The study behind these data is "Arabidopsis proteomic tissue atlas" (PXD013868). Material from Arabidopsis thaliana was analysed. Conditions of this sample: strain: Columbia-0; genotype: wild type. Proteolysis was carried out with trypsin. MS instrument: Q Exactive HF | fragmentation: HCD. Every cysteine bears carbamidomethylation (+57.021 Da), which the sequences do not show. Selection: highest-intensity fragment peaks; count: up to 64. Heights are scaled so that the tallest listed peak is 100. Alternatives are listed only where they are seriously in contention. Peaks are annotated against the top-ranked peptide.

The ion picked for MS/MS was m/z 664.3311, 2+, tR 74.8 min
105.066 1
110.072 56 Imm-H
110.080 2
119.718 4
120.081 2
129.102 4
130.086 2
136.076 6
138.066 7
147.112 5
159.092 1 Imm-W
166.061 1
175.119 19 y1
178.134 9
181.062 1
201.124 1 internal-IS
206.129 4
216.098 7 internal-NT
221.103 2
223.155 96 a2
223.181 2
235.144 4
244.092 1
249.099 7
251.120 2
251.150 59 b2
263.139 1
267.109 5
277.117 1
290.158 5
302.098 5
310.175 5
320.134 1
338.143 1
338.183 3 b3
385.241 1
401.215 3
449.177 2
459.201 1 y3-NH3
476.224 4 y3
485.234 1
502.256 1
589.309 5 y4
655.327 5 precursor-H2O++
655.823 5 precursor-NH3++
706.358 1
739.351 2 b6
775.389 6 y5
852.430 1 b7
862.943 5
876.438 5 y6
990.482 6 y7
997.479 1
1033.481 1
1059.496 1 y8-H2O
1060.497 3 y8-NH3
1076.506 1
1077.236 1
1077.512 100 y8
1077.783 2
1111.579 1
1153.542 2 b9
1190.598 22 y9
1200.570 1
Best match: HISNTWLWDR
Certainty: confident
Mods: none
Molecular formula: C61H86N18O16
Calculated monoisotopic mass: 1326.6469 Da
Error: +0.5 ppm
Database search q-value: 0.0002
Observed mass: 1326.648 Da
Order not fixed by the main ion series: W8-D9